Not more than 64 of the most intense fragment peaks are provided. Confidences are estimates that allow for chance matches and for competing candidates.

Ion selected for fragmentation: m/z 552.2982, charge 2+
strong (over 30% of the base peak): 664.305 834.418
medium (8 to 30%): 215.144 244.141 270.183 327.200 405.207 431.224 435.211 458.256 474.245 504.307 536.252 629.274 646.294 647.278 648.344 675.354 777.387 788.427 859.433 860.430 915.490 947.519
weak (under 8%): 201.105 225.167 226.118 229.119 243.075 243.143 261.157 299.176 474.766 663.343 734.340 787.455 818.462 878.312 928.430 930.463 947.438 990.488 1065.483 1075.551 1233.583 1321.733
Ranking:
#1 GVIGLQMGSNK - 99%
Molecular formula: C46H82N14O15S; Matched intensity: 52%; Bond coverage: 7 of 10; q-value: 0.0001; Observed mass: 1102.582 Da; Residues whose order the peaks leave open: G1-V2, G8-S9, N10-K11
Peak annotations: 261.157 -> y2+, 405.207 -> y4+, 536.252 -> y5+, 664.305 -> y6+, 777.387 -> y7+, 834.418 -> y8+, 474.245 -> y9++, 270.183 -> b3+, 327.200 -> b4+, 243.143 -> y2-H2O+, 646.294 -> y6-H2O+, 647.278 -> y6-NH3+, 930.463 -> y9-NH3+

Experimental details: Biological source: Oncorhynchus mykiss. Recorded for this sample: material: posterior intestinal mucosa; treatment: mock exposure (sterile tryptic soya broth); time: 3 days post exposure; extract: FASP tryptic digest. The enzyme used for digestion was trypsin. MS used: TripleTOF 5600.